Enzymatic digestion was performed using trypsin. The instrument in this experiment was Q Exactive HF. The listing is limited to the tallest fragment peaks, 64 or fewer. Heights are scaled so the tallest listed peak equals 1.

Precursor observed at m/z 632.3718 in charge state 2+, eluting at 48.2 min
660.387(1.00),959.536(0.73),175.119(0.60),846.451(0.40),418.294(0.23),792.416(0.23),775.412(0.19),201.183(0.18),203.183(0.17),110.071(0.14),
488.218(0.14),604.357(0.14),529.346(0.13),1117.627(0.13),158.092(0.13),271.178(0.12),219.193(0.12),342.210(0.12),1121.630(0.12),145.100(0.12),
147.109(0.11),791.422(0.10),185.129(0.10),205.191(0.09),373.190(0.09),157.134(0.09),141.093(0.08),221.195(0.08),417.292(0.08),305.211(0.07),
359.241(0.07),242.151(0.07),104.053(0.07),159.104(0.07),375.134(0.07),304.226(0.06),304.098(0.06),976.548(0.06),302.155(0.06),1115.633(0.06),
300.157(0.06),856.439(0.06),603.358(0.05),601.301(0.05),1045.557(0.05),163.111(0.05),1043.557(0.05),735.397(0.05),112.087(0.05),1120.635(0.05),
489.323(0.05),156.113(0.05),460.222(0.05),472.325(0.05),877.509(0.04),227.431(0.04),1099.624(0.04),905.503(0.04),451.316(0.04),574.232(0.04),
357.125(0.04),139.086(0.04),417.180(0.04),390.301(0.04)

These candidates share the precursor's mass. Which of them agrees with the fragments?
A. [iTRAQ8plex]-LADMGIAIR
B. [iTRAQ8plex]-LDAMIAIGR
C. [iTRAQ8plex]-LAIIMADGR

A = [iTRAQ8plex]-LADMGIAIR. How many b and y ions does each candidate match? 13 for A, 7 for B and 4 for C.

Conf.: high
Ion assignments: {"y1+ +R": 175.119, "y3+ +AI": 359.241, "y4+ +I": 472.325, "y5+ +G": 529.346, "y6+ +M": 660.387, "y7+ +D": 775.412, "y8+ +A": 846.451, "b1+ +[iTRAQ8plex]-L": 418.294, "b3+ +AD": 604.357, "b4+ +M": 735.397, "b5+ +G": 792.416, "b6+ +I": 905.503, "b7+ +A": 976.548, "y1-NH3+": 158.092, "y2-NH3+": 271.178, "y3-NH3+": 342.210, "a1+": 390.301, "a6+": 877.509, "int(IA-CO)": 157.134, "int(IA)": 185.129, "int(GIA)": 242.151, "int(MGI)": 302.155, "int(DMG)": 304.098, "int(MGIA)": 373.190, "int(ADMG)": 375.134, "int(DMGI)": 417.180, "imm. M": 104.053, "imm. R-NH3": 112.087, "cleaved tag": 305.211}